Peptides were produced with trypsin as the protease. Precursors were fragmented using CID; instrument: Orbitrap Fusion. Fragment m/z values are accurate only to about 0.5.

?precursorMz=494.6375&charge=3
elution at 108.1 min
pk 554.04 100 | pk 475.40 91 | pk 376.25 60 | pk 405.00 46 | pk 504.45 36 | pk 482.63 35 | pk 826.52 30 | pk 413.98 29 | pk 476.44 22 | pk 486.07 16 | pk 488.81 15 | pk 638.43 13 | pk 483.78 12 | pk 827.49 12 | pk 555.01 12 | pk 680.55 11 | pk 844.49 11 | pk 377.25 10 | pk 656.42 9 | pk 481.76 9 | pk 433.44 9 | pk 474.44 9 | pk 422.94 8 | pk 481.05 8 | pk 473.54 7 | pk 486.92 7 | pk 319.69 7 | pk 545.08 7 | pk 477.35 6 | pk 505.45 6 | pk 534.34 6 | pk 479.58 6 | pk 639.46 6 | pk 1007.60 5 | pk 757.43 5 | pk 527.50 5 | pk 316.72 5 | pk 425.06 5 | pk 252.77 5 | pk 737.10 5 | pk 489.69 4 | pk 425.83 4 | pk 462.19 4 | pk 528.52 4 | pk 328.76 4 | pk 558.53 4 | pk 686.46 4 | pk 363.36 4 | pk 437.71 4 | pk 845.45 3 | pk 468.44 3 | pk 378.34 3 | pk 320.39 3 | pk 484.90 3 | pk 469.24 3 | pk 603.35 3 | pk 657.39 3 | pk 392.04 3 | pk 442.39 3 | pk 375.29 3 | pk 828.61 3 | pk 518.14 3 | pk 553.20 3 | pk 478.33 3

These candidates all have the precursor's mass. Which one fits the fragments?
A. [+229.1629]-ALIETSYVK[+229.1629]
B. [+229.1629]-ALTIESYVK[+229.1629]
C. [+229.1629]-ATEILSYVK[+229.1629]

Option A. Tally of matched b and y ions: 14 for A, 10 for B and 9 for C.

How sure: near certain
Annotation: [(376.25, "y_1"), (475.40, "y_2"), (638.43, "y_3"), (363.36, "y_4(2+)"), (826.52, "y_5"), (527.50, "b_3"), (656.42, "b_4"), (328.76, "b_4(2+)"), (757.43, "b_5"), (844.49, "b_6"), (1007.60, "b_7"), (504.45, "b_7(2+)"), (554.04, "b_8(2+)"), (413.98, "y_5(2+) or b_6-H2O(2+)"), (488.81, "prec-H2O(3+)"), (377.25, "y_1 isotope"), (476.44, "y_2 isotope"), (639.46, "y_3 isotope"), (657.39, "b_4 isotope"), (827.49, "y_5 isotope"), (845.45, "b_6 isotope")]